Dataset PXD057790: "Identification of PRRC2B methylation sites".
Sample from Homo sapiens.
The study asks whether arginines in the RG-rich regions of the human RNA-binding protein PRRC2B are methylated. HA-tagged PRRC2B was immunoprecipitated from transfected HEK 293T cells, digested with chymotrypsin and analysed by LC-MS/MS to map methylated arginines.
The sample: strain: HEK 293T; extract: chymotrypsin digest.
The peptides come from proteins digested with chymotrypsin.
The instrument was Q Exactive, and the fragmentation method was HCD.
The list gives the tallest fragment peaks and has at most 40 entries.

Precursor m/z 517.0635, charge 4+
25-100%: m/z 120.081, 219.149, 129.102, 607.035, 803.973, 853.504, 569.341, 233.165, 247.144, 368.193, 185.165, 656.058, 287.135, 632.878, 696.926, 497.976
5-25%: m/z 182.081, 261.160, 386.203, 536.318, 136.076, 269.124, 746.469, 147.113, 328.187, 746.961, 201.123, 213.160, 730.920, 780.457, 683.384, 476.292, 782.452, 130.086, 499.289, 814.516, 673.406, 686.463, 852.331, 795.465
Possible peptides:
1. VFIVDVKANKHQIKQAVK, probability 0.99
Formula: C95H161N27O24
Calculated mass: 2064.2208 Da
Mass error: +2.0 ppm
Intensity explained: 75%
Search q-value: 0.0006
Protein's organism: Homo sapiens
Precursor neutral mass: 2064.225 Da
Peptide ends: one end was not made by the enzyme
Order taken from the database: A8-K10, I13-V17
Fragment annotation:
m/z 120.08: imm(F)
m/z 129.10: y_1-H2O
m/z 130.09: y_1-NH3
m/z 147.11: y_1
m/z 185.17: IV-CO internal
m/z 213.16: IV internal
m/z 219.15: a_2
m/z 233.17: FI-CO internal
m/z 247.14: b_2
m/z 261.16: FI internal
m/z 328.19: IVD internal
m/z 476.29: y_8++
m/z 497.98: y_13+++
m/z 536.32: y_14+++
m/z 569.34: y_15+++
m/z 607.04: y_16+++
m/z 632.88: y_11++
m/z 656.06: y_17+++
m/z 686.46: y_6
m/z 696.93: y_12++
m/z 795.47: y_14-NH3++
m/z 803.97: y_14++
m/z 814.52: y_7
m/z 853.50: y_15++